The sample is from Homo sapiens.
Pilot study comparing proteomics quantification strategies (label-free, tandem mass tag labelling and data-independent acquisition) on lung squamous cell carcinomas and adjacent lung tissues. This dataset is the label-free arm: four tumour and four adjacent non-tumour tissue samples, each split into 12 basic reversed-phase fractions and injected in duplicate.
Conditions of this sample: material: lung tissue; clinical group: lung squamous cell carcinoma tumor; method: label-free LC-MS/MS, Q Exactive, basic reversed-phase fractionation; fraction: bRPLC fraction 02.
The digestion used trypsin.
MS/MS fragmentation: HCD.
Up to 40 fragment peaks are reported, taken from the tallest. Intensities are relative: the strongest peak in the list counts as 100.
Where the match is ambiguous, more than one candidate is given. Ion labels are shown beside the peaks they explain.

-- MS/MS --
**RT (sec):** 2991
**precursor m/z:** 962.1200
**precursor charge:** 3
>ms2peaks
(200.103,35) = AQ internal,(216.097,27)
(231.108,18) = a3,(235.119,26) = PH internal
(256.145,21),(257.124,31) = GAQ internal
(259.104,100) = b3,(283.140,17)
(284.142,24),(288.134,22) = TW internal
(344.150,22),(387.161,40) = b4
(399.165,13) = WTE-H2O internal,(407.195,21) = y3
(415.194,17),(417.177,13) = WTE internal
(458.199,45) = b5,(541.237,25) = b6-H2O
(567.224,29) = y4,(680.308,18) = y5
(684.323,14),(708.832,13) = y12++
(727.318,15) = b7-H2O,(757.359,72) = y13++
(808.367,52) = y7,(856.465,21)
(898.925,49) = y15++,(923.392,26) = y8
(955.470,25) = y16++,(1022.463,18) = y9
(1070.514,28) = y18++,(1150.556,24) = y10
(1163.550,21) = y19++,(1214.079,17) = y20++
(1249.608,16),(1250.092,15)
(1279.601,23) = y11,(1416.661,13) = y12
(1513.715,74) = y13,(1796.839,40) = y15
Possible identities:
* [Carbamyl]-SGAQATWTELPWPHEKVDGALC[Carbamidomethyl]MEK, confident
Mods: carbamylation on the N-terminus and carbamidomethylation on C22
Monoisotopic mass: 2883.3320 Da
Share of listed intensity explained: 83%
Backbone bonds with an ion: 17 of 24
Source protein: Hemopexin (HPX, P02790)
Residues: 387-411
Neutral mass: 2883.338 Da
Order not fixed by the main ion series: S1-A3, T8-E9, P11-W12, G19-A20, M23-K25